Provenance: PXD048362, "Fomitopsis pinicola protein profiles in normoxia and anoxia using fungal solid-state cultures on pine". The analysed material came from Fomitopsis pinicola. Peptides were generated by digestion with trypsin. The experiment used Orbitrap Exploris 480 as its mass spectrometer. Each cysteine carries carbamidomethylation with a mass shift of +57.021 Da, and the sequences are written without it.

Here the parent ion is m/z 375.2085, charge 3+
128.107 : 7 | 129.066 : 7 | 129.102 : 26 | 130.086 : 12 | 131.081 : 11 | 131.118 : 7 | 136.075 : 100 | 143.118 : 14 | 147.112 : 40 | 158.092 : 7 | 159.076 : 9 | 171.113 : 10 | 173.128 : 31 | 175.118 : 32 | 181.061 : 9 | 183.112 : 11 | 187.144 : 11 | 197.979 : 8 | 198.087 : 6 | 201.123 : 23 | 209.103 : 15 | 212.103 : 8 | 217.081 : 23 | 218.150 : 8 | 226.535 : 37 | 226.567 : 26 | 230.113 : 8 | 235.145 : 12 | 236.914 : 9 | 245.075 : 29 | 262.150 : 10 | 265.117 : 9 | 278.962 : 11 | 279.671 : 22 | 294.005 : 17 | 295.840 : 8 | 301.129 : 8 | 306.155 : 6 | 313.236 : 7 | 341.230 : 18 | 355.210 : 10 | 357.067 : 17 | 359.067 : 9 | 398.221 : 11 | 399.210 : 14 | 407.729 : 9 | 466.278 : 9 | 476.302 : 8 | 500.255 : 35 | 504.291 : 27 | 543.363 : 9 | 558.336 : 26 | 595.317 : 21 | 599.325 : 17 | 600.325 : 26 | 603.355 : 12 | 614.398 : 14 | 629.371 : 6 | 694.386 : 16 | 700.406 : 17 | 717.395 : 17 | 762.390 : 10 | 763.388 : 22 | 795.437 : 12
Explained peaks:
147.112: y1
466.278: y3
595.317: y4
694.386: y5
795.437: y6
398.221: y6++
230.113: b2
129.102: y1-H2O
130.086: y1-NH3
212.103: b2-H2O
136.075: imm. Y
Ranked matches:
#1 TQVTVEYRK, confident
Mods: none | Molecular formula: C49H82N14O16 | Mass error: +0.3 ppm | Neutral mass: 1122.604 Da
Likely also present: IDEYVTHSR (3+), giving y1 175.118, y2 262.150, y3 399.210, y4 500.255, y5 599.325, y6 762.390